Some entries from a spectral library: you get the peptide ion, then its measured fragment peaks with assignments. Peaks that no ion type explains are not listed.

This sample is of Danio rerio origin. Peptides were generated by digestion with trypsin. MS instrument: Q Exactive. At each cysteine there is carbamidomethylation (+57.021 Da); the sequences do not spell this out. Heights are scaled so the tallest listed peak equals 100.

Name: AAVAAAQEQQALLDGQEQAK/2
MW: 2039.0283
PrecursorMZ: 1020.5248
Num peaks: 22
147.112 16 y1
214.118 23 int AAA
242.150 53 b3
313.186 50 b4
328.195 14 y3-H2O
356.230 17 a5
384.223 54 b5
455.262 28 b6
475.254 28 y4
660.330 100 y6
712.362 16 b8
775.356 76 y7
840.424 14 b9
888.441 72 y8
1001.522 56 y9
1072.560 58 y10
1183.600 18 y11-NH3
1200.625 24 y11
1328.667 28 y12
1457.716 36 y13
1568.756 24 y14-NH3
1585.779 19 y14
Assignment confidence: almost certain

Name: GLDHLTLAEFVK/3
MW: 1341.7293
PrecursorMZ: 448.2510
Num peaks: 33
102.055 13 E immonium
110.071 29 H immonium
120.081 65 F immonium
129.102 40 y1-H2O
130.086 33 y1-NH3
143.118 100 a2
147.113 60 y1
171.113 12 b2
173.092 15 int AE-CO
201.087 30 int AE
225.098 16 int DH-CO
246.181 38 y2
249.123 14 int EF-CO
251.150 11 int HL
253.093 67 int DH
277.117 16 int EF
348.155 40 int AEF
366.177 27 int LDH
393.249 39 y3
395.203 12 a4
423.198 21 b4
467.221 9 int DHLT
504.281 17 y4-H2O
508.287 15 a5
522.291 36 y4
536.281 21 b5
593.328 61 y5
619.320 37 b6-H2O
637.330 36 b6
706.410 18 y6
750.414 10 b7
807.461 18 y7
920.541 14 y8
Assignment confidence: almost certain

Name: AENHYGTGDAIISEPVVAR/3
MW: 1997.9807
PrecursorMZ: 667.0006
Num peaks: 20
159.076 12 int GT
169.133 9 int PV-CO
173.128 14 int IS-CO
175.119 21 y1
183.112 7 int IS-H2O
187.071 13 int DA
197.128 12 int PV
201.123 8 int IS
271.175 12 y5 2+
315.129 14 b3
345.221 7 y3
541.345 89 y5
615.249 10 b5
661.318 10 precursor-NH3 3+
670.386 21 y6
757.418 100 y7
870.503 56 y8
945.364 28 b9
1016.403 77 b10
1129.489 35 b11
Assignment confidence: almost certain

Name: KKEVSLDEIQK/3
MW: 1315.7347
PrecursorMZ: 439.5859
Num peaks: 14
101.071 19 Q immonium
102.055 26 E immonium
129.102 100 b2 2+
130.086 40 y1-NH3
147.112 61 y1
257.160 15 y2-H2O
258.144 35 y2-NH3
275.171 20 y2
358.160 15 int LDE
388.254 18 y3
499.286 12 y4-H2O
517.297 17 y4
632.324 52 y5
745.409 13 y6
Assignment confidence: almost certain